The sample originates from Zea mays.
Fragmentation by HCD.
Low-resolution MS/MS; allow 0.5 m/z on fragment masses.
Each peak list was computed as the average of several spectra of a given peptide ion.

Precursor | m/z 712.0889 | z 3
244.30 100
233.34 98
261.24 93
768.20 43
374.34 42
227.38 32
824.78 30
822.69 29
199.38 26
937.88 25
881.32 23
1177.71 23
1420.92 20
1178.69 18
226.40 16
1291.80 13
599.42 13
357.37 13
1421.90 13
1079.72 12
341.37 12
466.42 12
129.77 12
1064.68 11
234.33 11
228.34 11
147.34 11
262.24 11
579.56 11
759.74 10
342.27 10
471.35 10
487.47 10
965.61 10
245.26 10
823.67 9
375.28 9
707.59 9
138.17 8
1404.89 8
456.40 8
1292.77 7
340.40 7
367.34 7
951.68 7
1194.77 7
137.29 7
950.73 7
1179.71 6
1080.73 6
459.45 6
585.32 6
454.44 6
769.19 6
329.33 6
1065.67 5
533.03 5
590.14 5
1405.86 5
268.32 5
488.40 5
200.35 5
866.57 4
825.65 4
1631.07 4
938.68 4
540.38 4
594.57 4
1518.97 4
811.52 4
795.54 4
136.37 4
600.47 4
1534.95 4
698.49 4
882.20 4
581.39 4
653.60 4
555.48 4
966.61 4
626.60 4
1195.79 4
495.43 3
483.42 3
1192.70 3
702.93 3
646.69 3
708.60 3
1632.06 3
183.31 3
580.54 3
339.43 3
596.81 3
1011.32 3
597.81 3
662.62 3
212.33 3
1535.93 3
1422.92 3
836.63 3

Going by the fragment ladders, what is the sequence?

The precursor, m/z 712.0889 with charge state 3+, has neutral mass 2133.245 Da.

y series (read from the C-terminus; start 19.018, water plus a proton):
y1 147.34: +128.32 = K/Q
y2 244.30: +96.96 = P
y3 357.37: +113.07 = L/I
y4 456.40: +99.03 = V
y5 555.48: +99.08 = V
y6 626.60: +71.12 = A
y8 822.69: +196.09 = possibly P + V
y9 950.73: +128.04 = K/Q
y10 1079.72: +128.99 = E
y11 1194.77: +115.05 = D
y13 1420.92: +226.15 = possibly E + P, or L/I + L/I
y14 1534.95: +114.03 = N
From: last y ion; to: whole peptide (MH+); difference: 599.30 = unidentified residues

The b series goes from the N-terminus, and its starting value is a proton (1.007):
b2 261.24: +260.23 = possibly E + M, or F + L/I, or L/I + M(+15.99), or P + Y
b3 374.34: +113.10 = L/I
b4 487.47: +113.13 = L/I
b? 811.52: +324.05 = unidentified residues

From b 487.47, y 1534.95 and the neutral mass: 112.84 = L/I
From b 811.52, y 1420.92 and the neutral mass: 97.18 = P
From b 811.52, y 1194.77 and the neutral mass: 128.97 = E

Sequence with mass gaps: [260.23 Da]LLLNPEDE(K/Q)[196.09 Da]AVVLP(K/Q). Any L could be I.

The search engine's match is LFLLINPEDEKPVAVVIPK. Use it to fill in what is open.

260.23 Da is LF, whose residues add up to 260.152.
196.09 Da is PV, whose residues add up to 196.121.
The whole peptide comes to 2133.245 Da, against 2133.245 measured.

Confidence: 99%
Assigned peaks: 147.34 -> y1 | 233.34 -> a2 | 244.30 -> y2 | 261.24 -> b2 | 339.43 -> y3-H2O | 340.40 -> y3-NH3 | 357.37 -> y3 | 374.34 -> b3 | 375.28 -> b3 isotope | 456.40 -> y4 | 459.45 -> a4 | 487.47 -> b4 | 540.38 -> y10++ | 555.48 -> y5 | 626.60 -> y6 | 662.62 -> y12++ | 707.59 -> y7-H2O | 768.20 -> y14++ | 811.52 -> b7 | 822.69 -> y8 | 823.67 -> y8 isotope | 824.78 -> y15++ | 881.32 -> y16++ | 937.88 -> y17++ | 950.73 -> y9 | 1011.32 -> y18++ | 1079.72 -> y10 | 1080.73 -> y10 isotope | 1194.77 -> y11 | 1195.79 -> y11 isotope | 1420.92 -> y13 | 1421.90 -> y13 isotope | 1534.95 -> y14 | 1535.93 -> y14 isotope